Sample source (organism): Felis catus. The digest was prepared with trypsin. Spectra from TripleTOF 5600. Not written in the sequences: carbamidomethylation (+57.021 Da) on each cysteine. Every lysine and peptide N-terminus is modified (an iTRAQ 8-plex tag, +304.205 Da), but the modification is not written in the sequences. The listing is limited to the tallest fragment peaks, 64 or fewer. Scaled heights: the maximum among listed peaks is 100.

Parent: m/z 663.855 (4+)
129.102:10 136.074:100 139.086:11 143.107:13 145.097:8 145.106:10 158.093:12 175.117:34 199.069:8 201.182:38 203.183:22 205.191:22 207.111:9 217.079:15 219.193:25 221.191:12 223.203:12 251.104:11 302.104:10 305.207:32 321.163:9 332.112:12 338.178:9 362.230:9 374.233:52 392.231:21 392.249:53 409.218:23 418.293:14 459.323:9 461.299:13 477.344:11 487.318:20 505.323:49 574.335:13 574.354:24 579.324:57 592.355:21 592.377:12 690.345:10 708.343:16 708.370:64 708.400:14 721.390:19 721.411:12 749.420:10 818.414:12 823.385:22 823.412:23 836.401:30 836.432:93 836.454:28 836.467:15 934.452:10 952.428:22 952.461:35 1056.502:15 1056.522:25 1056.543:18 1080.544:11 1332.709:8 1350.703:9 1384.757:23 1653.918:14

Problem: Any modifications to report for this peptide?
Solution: No, there is none to report.

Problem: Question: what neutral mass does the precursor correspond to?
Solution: 2651.391 Da, calculated as (m/z − 1.00728) × 4.

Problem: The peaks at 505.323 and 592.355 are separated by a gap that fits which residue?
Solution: The peaks are 87.032 apart, matching serine (S) with residue mass 87.032.

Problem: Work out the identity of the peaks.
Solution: 175.12: y1 +R, 338.18: y2 +Y, 409.22: y3 +A, 579.32: y5 +GI, 708.37: y6 +E, 823.39: y7 +D, 952.43: y8 +E, 1384.76: y9 +K, 749.42: y10++ +L, 1653.92: y12 +GV, 392.25: b1 +S, 505.32: b2 +L, 592.36: b3 +S, 721.41: b4 +E, 836.43: b5 +D, 1056.52: b7 +YG, 158.09: y1-NH3, 690.35: y6-H2O, 487.32: b2-H2O, 574.35: b3-H2O, 818.41: b5-H2O, 136.07: imm(Y)

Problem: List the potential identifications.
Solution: {"SLSEDYGVLKEDEGIAYR": "99%"}